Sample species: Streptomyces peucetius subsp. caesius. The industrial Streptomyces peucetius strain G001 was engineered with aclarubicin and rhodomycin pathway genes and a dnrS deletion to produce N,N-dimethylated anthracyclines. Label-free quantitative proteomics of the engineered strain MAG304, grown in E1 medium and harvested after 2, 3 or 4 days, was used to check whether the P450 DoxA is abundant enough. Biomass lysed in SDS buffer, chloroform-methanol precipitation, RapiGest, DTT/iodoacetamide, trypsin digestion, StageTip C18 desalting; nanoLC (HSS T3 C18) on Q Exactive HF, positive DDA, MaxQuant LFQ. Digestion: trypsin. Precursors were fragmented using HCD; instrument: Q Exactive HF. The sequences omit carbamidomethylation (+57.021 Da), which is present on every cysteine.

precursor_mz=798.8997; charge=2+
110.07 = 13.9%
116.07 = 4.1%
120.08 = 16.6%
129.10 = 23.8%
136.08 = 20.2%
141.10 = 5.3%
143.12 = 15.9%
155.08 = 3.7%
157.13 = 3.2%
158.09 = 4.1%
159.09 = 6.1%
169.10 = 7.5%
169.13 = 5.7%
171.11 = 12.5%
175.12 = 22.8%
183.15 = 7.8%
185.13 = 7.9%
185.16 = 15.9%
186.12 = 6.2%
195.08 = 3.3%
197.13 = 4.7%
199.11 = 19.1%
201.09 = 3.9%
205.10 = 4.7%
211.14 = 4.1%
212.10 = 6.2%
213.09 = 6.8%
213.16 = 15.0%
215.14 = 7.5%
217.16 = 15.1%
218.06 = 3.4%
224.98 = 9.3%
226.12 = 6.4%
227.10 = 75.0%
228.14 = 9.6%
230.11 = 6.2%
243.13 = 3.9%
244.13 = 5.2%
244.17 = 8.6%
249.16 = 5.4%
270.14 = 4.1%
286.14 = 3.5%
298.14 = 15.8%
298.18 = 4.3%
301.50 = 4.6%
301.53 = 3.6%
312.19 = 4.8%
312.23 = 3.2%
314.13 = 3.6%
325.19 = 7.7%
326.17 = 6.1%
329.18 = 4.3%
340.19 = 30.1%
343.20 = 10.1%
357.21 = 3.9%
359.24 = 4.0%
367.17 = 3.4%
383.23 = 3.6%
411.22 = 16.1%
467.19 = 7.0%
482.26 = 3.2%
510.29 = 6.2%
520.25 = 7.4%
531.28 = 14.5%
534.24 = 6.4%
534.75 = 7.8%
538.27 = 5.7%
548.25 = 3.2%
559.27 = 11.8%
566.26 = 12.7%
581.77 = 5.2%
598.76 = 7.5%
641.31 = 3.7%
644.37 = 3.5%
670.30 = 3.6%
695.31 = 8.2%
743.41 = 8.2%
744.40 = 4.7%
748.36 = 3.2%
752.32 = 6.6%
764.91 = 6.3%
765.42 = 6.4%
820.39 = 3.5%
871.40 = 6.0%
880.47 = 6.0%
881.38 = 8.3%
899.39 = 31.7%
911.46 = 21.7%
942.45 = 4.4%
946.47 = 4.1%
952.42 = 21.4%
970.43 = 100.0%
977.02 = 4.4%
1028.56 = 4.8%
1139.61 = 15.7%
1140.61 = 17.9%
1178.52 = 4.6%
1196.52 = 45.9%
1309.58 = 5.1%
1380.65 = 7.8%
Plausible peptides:
  EAEHVEGFAPELAVV, 0.99
Mods: none
Molecular formula: C72H109N17O24
Calculated monoisotopic mass: 1595.7831 Da
Precursor error: +1.1 ppm
Backbone bonds with an ion: 10 of 14
Protein: Proline--tRNA ligase (proS, A0ABY6ICD6)
Protein positions: 80-94
Cleavage: one end was not made by the enzyme
Identified fragments:
mz,ion
217.16,y2 +VV
201.09,b2 +EA
467.19,b4 +EH
566.26,b5 +V
695.31,b6 +E
752.32,b7 +G
899.39,b8 +F
970.43,b9 +A
534.24,b10 2+ +P
1196.52,b11 +E
598.76,b11 2+
1380.65,b13 +LA
548.25,b5-H2O
881.38,b8-H2O
952.42,b9-H2O
1178.52,b11-H2O
538.27,a5
871.40,a8
286.14,int VEG
298.14,int APE
340.19,int PEL
411.22,int APEL
510.29,int PELAV
110.07,imm(H)
120.08,imm(F)
534.75,b10 2+ iso1